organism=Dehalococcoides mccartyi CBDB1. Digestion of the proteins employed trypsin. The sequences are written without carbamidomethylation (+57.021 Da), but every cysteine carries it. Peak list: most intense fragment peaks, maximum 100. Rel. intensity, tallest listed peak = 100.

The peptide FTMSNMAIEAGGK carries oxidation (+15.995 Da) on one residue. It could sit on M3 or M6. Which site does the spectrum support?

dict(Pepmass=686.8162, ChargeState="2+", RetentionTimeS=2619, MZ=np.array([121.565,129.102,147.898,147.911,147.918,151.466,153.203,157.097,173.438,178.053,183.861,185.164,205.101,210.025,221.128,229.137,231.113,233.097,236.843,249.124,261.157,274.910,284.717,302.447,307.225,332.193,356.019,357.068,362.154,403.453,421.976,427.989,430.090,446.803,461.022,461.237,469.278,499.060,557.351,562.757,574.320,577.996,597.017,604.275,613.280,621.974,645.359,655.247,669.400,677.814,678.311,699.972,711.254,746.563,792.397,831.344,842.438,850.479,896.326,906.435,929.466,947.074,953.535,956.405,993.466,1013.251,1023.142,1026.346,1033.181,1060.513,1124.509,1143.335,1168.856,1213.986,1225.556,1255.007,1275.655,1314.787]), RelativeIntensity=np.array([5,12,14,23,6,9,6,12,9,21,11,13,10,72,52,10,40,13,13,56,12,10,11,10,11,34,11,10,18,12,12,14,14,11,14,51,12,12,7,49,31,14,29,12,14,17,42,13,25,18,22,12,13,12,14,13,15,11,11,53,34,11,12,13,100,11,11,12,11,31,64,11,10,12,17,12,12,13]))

Placement on M6 fits y8+ at 792.397, y9+ at 906.435 and y10+ at 993.466; placement on M3 does not. The position is M6, as in FTMSNM[+15.9949]AIEAGGK.

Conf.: 99%
Fragment annotation: y1-H2O+ 129.102, TM-CO internal 205.101, a2+ 221.128, b2-H2O+ 231.113, TM internal 233.097, b2+ 249.124, y3+ 261.157, y4+ 332.193, b3-H2O+ 362.154, y5+ 461.237, y11++ 562.757, y6+ 574.320, y12-H2O++ 604.275, y12++ 613.280, y7+ 645.359, parent-H2O++ 677.814, parent-H2O++ isotope 678.311, b6-NH3+ 711.254, y8+ 792.397, y9-CH4SO+ 842.438, y9+ 906.435, y10-CH4SO+ 929.466, y10+ 993.466, y11-CH4SO+ 1060.513, y11+ 1124.509, y12+ 1225.556